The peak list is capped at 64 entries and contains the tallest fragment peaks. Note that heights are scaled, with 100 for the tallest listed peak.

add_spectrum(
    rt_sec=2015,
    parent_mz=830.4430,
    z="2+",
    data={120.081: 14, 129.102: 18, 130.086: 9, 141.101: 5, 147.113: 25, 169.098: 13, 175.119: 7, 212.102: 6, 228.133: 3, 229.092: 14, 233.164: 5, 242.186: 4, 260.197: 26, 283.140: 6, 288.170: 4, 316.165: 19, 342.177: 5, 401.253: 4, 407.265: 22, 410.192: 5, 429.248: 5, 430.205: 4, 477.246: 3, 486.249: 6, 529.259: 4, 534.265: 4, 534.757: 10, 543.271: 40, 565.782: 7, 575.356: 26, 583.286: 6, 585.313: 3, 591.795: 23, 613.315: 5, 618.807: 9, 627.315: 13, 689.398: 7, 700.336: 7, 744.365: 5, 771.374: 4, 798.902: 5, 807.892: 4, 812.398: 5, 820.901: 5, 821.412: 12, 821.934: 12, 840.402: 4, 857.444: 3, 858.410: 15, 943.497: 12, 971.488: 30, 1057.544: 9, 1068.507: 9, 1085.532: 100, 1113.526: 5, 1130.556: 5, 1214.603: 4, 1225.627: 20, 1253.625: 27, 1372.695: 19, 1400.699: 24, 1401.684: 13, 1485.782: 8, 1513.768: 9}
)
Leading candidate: NNISRDASINPAFLK
Reliability: near certain
Modified residues: none
Formula: C72H118N22O23
Precursor error: -1.5 ppm
Share of listed intensity explained: 86%
Backbone bonds with an ion: 12 of 14
Observed mass: 1658.871 Da
Marked peaks: b10 at 1085.532 | b10 2+ at 543.271 | b9 at 971.488 | b12 at 1253.625 | y2 at 260.197 | y5 at 575.356 | y1 at 147.113 | b13 at 1400.699 | b11 2+ at 591.795 | y3 at 407.265 | a12 at 1225.627 | a13 at 1372.695 | PAF internal at 316.165 | y1-H2O at 129.102 | b8 at 858.410 | immonium F at 120.081 | b2 at 229.092 | b12 2+ at 627.315 | PA internal at 169.098 | a9 at 943.497 | precursor-NH3 2+ at 821.934 | b10-NH3 2+ at 534.757 | y1-NH3 at 130.086 | b14 at 1513.768 | b10-NH3 at 1068.507 | b12-NH3 2+ at 618.807 | a10 at 1057.544 | a14 at 1485.782 | b6 at 700.336 | y6 at 689.398 | NPA internal at 283.140 | b11-NH3 2+ at 583.286 | NP internal at 212.102 | b9 2+ at 486.249 | b3 at 342.177 | PA-CO internal at 141.101 | PAFL internal at 429.248 | b8-H2O at 840.402 | b7 at 771.374 | b10-H2O 2+ at 534.265 | SRDA internal at 430.205 | y2-H2O at 242.186 | NI internal at 228.133 | b9-H2O 2+ at 477.246 | b5 at 585.313

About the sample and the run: Fragmentation was carried out by HCD. Source: synthetic peptides.